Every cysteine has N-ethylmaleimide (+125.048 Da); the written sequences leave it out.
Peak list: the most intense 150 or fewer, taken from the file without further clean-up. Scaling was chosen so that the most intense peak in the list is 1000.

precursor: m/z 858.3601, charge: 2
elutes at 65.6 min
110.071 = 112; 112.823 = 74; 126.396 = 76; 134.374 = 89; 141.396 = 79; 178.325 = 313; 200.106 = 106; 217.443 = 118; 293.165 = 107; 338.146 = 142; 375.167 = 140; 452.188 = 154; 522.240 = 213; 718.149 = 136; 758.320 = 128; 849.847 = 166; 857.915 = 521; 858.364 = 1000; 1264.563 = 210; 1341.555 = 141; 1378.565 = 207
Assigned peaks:
375.167,y2+ +CK
522.240,y3+ +F
1378.565,y10+
758.320,y11++ +H
338.146,b3+ +(ac)-ASH
452.188,b4+ +N
1341.555,b11+
849.847,precursor-NH3++
858.364,precursor++
110.071,H immonium
Match: (ac)-ASHNTDANCIFCK
Match confidence: very likely, 90%
Molecular formula: C72H106N20O25S2 | Calculated monoisotopic mass: 1714.7079 Da | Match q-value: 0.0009 | Residues whose order the peaks leave open: A1-S2, T5-I10, C12-K13

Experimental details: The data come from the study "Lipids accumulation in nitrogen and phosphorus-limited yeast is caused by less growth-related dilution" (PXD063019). The study covers Yarrowia lipolytica and Rhodotorula toruloides. The study tests whether lipid accumulation in nitrogen- or phosphorus-limited oleaginous yeasts comes from higher lipid biosynthetic flux or from less dilution by growth, using 13C-glucose tracing and quantitative proteomics in Rhodotorula toruloides and Yarrowia lipolytica. These runs are label-free, absolute-quantification proteomics of R. toruloides lysate spiked with the UPS2 standard and fractionated by reverse-phase HPLC. Conditions of this sample: strain: IFO0880; material: cells; method: label-free data-dependent acquisition, Orbitrap Fusion Lumos. The protease here was trypsin. Fragmentation = HCD.